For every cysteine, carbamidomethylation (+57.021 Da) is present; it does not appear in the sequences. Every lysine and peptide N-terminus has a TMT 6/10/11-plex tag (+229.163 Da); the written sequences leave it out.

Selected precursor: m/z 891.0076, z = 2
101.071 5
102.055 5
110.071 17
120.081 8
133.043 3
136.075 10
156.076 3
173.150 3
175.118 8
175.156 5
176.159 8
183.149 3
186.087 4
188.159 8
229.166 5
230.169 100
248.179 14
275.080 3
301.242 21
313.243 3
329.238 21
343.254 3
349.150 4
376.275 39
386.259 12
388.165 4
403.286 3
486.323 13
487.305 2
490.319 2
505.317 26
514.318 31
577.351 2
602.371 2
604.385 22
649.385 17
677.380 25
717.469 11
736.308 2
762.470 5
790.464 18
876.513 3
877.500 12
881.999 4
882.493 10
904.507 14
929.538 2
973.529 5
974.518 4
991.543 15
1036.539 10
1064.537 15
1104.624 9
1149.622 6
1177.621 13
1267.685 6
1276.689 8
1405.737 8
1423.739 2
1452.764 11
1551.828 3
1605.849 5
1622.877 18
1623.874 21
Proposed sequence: VGQYLNCIVEK
Match probability: 99%
Mods: only the fixed ones
Molecular formula: C74[13C]8H135N17[15N]2O22S
Precursor error: +2.7 ppm
Explained intensity: 79%
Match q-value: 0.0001
From protein: Protein RRP5 homolog (PDCD11, Q14690)
Residues: 235-245
Peak labels:
230.169,intact tag
376.275,y_1
514.318,b_3
505.317,y_2
677.380,b_4
604.385,y_3
329.238,b_1
301.242,a_1
790.464,b_5
649.385,a_4
1064.537,b_7
991.543,y_6
904.507,b_6
1177.621,b_8
486.323,a_3
386.259,b_2
877.500,y_5
717.469,y_4
1452.764,y_10
1036.539,a_7
136.075,Imm-Y
882.493,p-17^2
1104.624,y_7
1276.689,b_9
1405.737,b_10
1267.685,y_8
1149.622,a_8
762.470,a_5
101.071,Imm-Q
973.529,y_6-18
102.055,Imm-E
881.999,p-18^2
974.518,y_6-17
186.087,internal-GQ
349.150,internal-GQY
388.165,internal-LNC
275.080,internal-NC
876.513,a_6
133.043,Imm-C(cam)
487.305,y_2-18

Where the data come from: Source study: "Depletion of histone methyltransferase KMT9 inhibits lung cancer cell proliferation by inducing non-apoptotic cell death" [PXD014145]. The sample analysed here came from Homo sapiens. The sample: strain: A549; material: cells; time: 3 days after transfection; medium: DMEM with 10% fetal calf serum; mixed conditions: siControl and siKMT9alpha knock-down, 4 replicates each. The peptides come from proteins digested with trypsin. How were the spectra acquired? On Q Exactive, using HCD.